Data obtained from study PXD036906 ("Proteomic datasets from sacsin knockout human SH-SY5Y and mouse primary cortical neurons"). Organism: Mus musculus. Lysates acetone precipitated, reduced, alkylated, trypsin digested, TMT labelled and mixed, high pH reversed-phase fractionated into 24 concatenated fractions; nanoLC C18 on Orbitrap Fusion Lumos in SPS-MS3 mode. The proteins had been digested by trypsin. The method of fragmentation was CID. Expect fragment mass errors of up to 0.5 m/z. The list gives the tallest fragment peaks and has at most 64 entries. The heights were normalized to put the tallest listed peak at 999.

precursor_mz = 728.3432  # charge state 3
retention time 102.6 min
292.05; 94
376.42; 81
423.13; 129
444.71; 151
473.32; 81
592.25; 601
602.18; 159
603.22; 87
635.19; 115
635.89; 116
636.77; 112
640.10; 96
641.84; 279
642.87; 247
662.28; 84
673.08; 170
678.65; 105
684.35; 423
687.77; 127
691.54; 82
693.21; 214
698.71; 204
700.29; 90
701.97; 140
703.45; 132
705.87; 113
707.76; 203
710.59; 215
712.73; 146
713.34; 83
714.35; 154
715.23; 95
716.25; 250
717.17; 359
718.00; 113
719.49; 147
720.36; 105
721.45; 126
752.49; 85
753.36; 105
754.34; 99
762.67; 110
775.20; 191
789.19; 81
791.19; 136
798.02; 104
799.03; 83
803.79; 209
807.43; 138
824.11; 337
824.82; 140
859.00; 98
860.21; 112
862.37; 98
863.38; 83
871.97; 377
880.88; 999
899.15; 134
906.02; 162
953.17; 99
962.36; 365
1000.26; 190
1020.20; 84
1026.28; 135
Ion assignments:
423.13 → y3
473.32 → b2
807.43 → b5
592.25 → b8++
824.11 → b12++
880.88 → b13++
962.36 → b14++
684.35 → b10-H2O++
871.97 → b13-H2O++
Top hit: [TMT6plex]-NESC[Carbamidomethyl]SVNYTTDFIYQL
ID confidence: probable, 90%
PTMs: a TMT 6/10/11-plex tag on the N-terminus and carbamidomethylation on C4
Formula: C93[13C]4H144N21[15N]O33S
Theoretical neutral mass: 2182.0091 Da
Precursor mass error: -0.6 ppm
Matched intensity: 31%
Backbone bonds with an ion: 6 of 15
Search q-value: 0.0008
Species: Mus musculus
Precursor neutral mass: 2182.008 Da
Residues whose order the peaks leave open: N1-E2, S3-S5, V6-Y8, T9-F12, Q15-L16